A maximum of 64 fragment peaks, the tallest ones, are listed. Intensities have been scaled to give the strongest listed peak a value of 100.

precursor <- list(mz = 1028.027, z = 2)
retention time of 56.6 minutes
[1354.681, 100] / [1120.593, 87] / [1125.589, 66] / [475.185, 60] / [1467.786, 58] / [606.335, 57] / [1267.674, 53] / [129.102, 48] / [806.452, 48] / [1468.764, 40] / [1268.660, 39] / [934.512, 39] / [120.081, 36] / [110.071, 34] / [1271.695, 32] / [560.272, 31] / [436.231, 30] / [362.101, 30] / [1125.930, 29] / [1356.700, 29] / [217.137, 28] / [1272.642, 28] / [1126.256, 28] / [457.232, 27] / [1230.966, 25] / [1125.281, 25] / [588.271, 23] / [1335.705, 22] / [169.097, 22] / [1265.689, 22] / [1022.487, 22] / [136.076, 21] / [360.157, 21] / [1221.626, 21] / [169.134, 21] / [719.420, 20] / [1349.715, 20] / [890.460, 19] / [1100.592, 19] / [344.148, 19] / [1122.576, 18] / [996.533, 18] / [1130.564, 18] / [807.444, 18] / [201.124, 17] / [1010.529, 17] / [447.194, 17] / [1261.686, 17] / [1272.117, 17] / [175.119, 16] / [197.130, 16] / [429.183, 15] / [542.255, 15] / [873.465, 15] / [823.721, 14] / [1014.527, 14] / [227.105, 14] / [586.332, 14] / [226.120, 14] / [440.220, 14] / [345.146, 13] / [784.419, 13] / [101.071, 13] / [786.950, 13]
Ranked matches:
1) IMDDILSFWQSLGIGGFR (prob. 99%)
Modifications: none | Molecular formula: C95H143N23O26S | Calculated mass: 2054.0295 Da | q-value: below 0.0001 | Protein match: Alpha amylase catalytic region (Amuc_1637, B2UM13)
Peaks accounted for: 101.07 imm Q, 120.08 imm F, 175.12 y1+, 217.14 a2+, 344.15 int(DDI), 360.16 b3+, 362.10 int(MDD), 436.23 y4+, 447.19 a4+, 457.23 int(DDIL), 475.19 b4+, 560.27 a5+, 588.27 b5+, 606.34 y6+, 719.42 y7+, 806.45 y8+, 934.51 y9+, 1120.59 y10+, 1267.67 y11+, 1354.68 y12+, 1467.79 y13+

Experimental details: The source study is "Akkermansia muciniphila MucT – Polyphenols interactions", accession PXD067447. The sample analysed here came from Akkermansia muciniphila ATCC BAA-835. Sample conditions: strain: MucT (ATCC BAA-835); material: cells; medium: basal medium; treatment: vehicle control; time: 21 h. Enzymatic digestion was performed using trypsin. Which instrument and fragmentation? Orbitrap Exploris 480 and HCD.